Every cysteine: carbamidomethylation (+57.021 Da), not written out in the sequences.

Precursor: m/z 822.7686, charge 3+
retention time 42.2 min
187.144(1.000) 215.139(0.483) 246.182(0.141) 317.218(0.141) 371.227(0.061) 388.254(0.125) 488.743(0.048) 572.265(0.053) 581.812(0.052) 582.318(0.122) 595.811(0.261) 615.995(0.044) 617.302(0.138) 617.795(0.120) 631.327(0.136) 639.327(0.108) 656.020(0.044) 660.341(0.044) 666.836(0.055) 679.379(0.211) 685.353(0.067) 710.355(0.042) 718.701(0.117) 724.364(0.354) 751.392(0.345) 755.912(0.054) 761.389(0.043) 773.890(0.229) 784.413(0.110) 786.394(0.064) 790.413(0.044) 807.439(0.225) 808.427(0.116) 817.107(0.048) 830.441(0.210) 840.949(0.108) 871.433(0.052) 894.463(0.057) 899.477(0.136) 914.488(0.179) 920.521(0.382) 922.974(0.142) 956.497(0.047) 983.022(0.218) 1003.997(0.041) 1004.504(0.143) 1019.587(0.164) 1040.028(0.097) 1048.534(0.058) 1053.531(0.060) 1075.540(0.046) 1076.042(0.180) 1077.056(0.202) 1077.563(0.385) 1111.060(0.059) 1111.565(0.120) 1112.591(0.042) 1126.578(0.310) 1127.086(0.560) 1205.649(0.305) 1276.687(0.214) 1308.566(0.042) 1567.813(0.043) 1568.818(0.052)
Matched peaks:
y2 +VK 246.182
y3 +A 317.218
y4 +A 388.254
y7 +GYA 679.379
y8 +Q 807.439
y9 +I 920.521
y10 +V 1019.587
y12 +GE 1205.649
y13 +A 1276.687
y15^2 +PH 755.912
y16 +G 1567.813
y16^2 784.413
y17^2 +I 840.949
y18^2 +F 914.488
y19^2 +H 983.022
y20^2 +M 1048.534
y21^2 +G 1077.056
y22^2 +V 1126.578
y22^3 751.392
b2 +TI 215.139
b4 +VG 371.227
b6 +MH 639.327
b7 +F 786.394
b8 +I 899.477
b9 +G 956.497
b11^2 +PH 595.811
b12^2 +A 631.327
b14^2 +GE 724.364
b15^2 +V 773.890
b16^2 +I 830.441
b17^2 +Q 894.463
b18^2 +G 922.974
b19^2 +Y 1004.504
b20^2 +A 1040.028
b21^2 +A 1075.540
b22^2 +A 1111.060
y8-NH3 790.413
a2 187.144
y21^2 13C 1077.563
b22^2 13C 1111.565
y22^2 13C 1127.086
y16 13C 1568.818
Match: TIVGMHFIGPHAGEVIQGYAAAVK
How sure: firm, 99%
Molecular formula: C113H176N30O30S | Share of listed intensity explained: 84% | Cleavages seen: 19 of 23 | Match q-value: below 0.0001 | Protein match: thioredoxin-disulfide reductase (NADPH) (NEZAVI_LOCUS10906, A0A9P0MR66) | Protein positions: 468-491 | Taxon: Nezara viridula | Neutral mass: 2465.284 Da | Order not shown by the fragments: T1-I2, P10-H11, G13-E14, V23-K24

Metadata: Source organism: Nezara viridula. Salivary gland proteomes of two phytophagous stink bugs, the invasive brown marmorated stink bug and the native southern green stink bug, were characterised by LC-MS/MS to compare salivary protein functions relevant to plant-insect interactions. This part of the dataset holds the southern green stink bug sample. Sample conditions: material: salivary glands; sex and stage: mature female; extract: soluble protein extract, trypsin digest. Protein digestion was performed with trypsin. Mass spectrometer: Q Exactive Plus.